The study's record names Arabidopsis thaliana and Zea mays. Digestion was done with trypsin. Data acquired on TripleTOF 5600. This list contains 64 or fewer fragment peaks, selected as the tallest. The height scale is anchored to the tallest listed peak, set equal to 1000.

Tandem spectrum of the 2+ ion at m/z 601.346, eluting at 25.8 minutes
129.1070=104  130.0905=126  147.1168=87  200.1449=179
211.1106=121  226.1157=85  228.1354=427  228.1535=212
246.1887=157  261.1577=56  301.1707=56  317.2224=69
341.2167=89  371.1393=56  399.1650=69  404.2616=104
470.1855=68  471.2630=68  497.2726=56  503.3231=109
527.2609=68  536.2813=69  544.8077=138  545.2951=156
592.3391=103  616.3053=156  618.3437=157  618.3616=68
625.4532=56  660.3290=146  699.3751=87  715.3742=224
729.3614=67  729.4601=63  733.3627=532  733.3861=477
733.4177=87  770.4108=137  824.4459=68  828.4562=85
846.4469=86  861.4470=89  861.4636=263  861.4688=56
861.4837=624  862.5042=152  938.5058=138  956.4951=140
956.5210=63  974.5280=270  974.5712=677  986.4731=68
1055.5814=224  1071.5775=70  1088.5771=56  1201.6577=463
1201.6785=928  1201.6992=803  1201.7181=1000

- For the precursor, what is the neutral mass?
  By the relation M = (m/z − 1.00728) × 2, M is 1200.677 Da.

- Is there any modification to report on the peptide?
  No, none.

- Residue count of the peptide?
  The peptide is 11 residues long.

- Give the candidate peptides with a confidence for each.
  INIKDDVSAVK
Certainty: confident, 99%

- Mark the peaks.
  {"y1 +K": 147.1168, "y2 +V": 246.1887, "y3 +A": 317.2224, "y4 +S": 404.2616, "y5 +V": 503.3231, "y6 +D": 618.3437, "y7 +D": 733.3627, "y8 +K": 861.4688, "y9 +I": 974.5712, "y10 +N": 1088.5771, "y10^2+": 544.8077, "b2 +IN": 228.1354, "b3 +I": 341.2167, "b6 +KDD": 699.3751, "b9 +VSA": 956.4951, "b10 +V": 1055.5814, "y1-17": 130.0905, "y6-17^2+": 301.1707, "y7-18": 715.3742, "y9-18": 956.5210, "y10-17": 1071.5775, "y10-17^2+": 536.2813, "b2-17": 211.1106, "b9-18": 938.5058, "a2": 200.1449, "prec-18^2+": 592.3391, "prec": 1201.6785, "internal-NIKD": 471.2630}